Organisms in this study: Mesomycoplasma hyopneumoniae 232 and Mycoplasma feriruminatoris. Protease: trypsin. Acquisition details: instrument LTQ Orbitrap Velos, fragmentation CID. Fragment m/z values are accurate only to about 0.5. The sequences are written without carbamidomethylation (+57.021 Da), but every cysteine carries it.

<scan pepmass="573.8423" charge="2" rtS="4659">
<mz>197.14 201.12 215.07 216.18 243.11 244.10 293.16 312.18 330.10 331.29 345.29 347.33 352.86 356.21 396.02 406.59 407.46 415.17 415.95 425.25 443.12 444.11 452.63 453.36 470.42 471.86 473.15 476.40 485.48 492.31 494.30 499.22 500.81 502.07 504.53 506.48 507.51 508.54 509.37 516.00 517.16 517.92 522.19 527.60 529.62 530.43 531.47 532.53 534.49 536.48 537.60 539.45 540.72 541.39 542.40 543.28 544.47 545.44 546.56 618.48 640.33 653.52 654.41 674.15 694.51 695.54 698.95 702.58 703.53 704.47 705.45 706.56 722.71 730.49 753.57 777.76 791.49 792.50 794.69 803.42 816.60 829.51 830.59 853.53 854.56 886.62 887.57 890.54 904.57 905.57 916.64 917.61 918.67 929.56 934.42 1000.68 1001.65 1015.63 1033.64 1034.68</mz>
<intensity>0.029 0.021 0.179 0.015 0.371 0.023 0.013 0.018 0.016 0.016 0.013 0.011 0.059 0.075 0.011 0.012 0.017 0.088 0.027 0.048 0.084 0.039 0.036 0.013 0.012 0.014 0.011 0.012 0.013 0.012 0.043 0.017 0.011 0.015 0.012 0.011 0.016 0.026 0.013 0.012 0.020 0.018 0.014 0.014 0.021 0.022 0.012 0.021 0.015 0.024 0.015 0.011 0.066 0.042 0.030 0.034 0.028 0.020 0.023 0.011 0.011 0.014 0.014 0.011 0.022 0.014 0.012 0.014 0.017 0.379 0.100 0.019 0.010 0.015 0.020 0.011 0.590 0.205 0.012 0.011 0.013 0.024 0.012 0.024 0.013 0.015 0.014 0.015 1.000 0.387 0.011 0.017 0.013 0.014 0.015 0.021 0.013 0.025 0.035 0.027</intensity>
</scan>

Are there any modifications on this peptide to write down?
Modifications to report: none.

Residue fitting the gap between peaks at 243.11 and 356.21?
Measured gap 113.10 versus residue mass 113.08: a match to leucine or isoleucine (L/I).

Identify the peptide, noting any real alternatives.
LEISPIYLAK (confidence 0.99)

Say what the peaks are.
201.12 y2-NH3
215.07 a2
243.11 b2
352.86 y6++
356.21 b3
415.17 a4
425.25 b4-H2O
443.12 b4
494.30 y4
704.47 y6
705.45 y6 13C
791.49 y7
792.50 y7 13C
904.57 y8
905.57 y8 13C
1000.68 b9
1001.65 b9 13C
1015.63 y9-H2O
1033.64 y9
1034.68 y9 13C